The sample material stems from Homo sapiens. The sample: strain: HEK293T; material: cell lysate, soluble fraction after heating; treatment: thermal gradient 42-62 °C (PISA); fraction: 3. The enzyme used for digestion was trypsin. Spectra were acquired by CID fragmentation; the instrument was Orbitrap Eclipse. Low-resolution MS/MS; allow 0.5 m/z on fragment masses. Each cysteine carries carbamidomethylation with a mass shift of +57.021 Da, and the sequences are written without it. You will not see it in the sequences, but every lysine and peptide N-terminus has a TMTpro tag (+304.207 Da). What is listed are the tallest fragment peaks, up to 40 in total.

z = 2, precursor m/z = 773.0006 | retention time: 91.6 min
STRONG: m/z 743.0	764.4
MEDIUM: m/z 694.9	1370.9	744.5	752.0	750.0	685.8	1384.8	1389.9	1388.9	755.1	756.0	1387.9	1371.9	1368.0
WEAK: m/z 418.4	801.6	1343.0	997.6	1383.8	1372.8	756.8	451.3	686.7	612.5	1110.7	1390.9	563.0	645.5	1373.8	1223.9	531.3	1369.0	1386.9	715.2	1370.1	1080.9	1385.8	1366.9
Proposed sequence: LINRPIIVFR
P(correct): 0.99
Mods: only the fixed ones
Chemical formula: C67[13C]7H126N18[15N]2O15
Mass error: -1.3 ppm
Intensity explained: 36%
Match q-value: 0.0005
Protein match: Fascin (FSCN1, Q16658)
Precursor neutral mass: 1543.987 Da
Order not fixed by the main ion series: P5-I7
Fragment matches:
418.4: b1
531.3: b2
563.0: b7^2
612.5: b8^2
645.5: b3
744.5: y6
764.4: parent-H2O^2
801.6: b4
997.6: y8-NH3
1110.7: y9-NH3
1223.9: b8
1343.0: a9
1370.9: b9
1371.9: b9 M+1